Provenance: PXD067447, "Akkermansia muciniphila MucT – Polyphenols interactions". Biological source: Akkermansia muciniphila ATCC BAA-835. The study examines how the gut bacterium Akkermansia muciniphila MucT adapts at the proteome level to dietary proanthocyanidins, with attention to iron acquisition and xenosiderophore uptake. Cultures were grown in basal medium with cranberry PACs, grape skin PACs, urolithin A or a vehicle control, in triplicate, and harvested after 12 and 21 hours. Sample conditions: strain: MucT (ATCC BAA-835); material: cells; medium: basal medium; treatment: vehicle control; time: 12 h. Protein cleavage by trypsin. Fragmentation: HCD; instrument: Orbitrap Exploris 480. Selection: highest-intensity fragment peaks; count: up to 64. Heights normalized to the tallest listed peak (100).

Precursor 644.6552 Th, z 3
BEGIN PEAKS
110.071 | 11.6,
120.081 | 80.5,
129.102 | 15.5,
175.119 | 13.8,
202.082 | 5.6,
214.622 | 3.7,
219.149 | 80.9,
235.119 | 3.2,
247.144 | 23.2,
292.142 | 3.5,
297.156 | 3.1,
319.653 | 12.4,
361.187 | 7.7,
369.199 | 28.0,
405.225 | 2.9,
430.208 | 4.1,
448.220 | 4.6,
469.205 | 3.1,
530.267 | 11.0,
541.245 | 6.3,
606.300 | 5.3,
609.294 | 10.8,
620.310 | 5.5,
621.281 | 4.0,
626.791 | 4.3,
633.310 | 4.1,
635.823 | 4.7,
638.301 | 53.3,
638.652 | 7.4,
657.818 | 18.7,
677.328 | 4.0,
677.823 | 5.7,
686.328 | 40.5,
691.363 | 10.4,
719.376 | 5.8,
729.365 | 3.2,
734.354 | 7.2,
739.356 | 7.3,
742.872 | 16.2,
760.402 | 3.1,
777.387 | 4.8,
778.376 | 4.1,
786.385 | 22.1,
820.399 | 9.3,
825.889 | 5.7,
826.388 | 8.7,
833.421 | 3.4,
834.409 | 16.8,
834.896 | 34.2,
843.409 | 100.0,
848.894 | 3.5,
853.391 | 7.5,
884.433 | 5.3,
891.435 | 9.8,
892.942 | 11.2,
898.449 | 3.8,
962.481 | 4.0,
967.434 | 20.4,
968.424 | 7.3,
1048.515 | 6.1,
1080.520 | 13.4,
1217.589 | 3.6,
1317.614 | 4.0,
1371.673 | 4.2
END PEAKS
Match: FVNSLGPHLNNTPGDGHR (firm)
Calculated monoisotopic mass: 1930.9398 Da | Bond coverage: 14 of 17 | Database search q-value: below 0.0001 | Organism: Akkermansia muciniphila
Matched peaks: y16^2+ at 843.41; a2 at 219.15; imm(F) at 120.08; y6 at 638.30; y13^2+ at 686.33; y16-NH3^2+ at 834.90; y3 at 369.20; b2 at 247.14; y15^2+ at 786.39; y9 at 967.43; y12^2+ at 657.82; y16-H2O^2+ at 834.41; y14^2+ at 742.87; y1 at 175.12; y10 at 1080.52; y6^2+ at 319.65; imm(H) at 110.07; y17^2+ at 892.94; y11^2+ at 609.29; b3 at 361.19; y8 at 853.39; prec-H2O^3+ at 638.65; y14-NH3^2+ at 734.35; y5 at 541.25; y13-NH3^2+ at 677.82; int. NS at 202.08; y17-NH3^2+ at 884.43; y15-H2O^2+ at 777.39; b4 at 448.22; b4-H2O at 430.21; y13-H2O^2+ at 677.33; int. GPH at 292.14; int. PH at 235.12; int. LGPH at 405.23